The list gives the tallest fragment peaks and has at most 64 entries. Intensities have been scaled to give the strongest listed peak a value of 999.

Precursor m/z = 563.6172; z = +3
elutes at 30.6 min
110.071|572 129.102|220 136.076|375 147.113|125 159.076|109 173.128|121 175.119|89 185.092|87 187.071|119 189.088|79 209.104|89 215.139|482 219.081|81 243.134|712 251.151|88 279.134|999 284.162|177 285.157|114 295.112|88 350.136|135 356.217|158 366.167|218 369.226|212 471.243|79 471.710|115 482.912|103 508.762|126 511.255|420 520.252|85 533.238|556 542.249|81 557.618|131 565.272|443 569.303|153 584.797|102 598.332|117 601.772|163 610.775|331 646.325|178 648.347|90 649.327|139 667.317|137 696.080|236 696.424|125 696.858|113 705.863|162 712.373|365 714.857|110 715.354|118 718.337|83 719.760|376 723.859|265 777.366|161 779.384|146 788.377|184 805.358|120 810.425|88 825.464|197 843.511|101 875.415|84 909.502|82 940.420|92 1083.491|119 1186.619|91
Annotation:
279.13,y2 +PY
366.17,y3 +S
1083.49,y10
542.25,y10²⁺
610.78,y11²⁺ +H
667.32,y12²⁺ +L
723.86,y13²⁺ +I
482.91,y13³⁺
788.38,y14²⁺ +E
243.13,b2 +IE
356.22,b3 +I
508.76,b9²⁺
1186.62,b11 +VA
705.86,b13²⁺ +HS
533.24,y10-H2O²⁺
601.77,y11-H2O²⁺
714.86,y13-H2O²⁺
779.38,y14-H2O²⁺
696.86,b13-H2O²⁺
215.14,a2
557.62,precursor-H2O³⁺
185.09,int SP
209.10,int AH
251.15,int LH
110.07,immonium H
136.08,immonium Y
715.35,y13-H2O²⁺ 13C
First choice: IEILHGSEHVAHSPY - high
Modifications: none
Formula: C76H113N21O23
Theoretical neutral mass: 1687.8318 Da
Precursor mass error: -1.2 ppm
Share of listed intensity explained: 54%
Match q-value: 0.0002
Taxon: Mus musculus
Neutral mass: 1687.830 Da

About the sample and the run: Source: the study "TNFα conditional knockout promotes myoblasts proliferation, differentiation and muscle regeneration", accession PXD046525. The analysed material came from Mus musculus. Nuclear/cytoplasmic protein kit extraction, sonication, acetone precipitation, trypsin digestion, DTT/IAA; nanoLC (EASY-nLC 1200, 25 cm C18, 90 min gradient) on Orbitrap Exploris 480 with FAIMS (-45/-65 V), DDA top-25 HCD. Sample conditions: material: primary myoblasts; genotype: floxed control (Tnf flox); time: 2 days differentiation; extract: cytoplasmic protein fraction. Proteins were subjected to digestion with trypsin. Acquisition details: instrument Orbitrap Exploris 480, fragmentation HCD.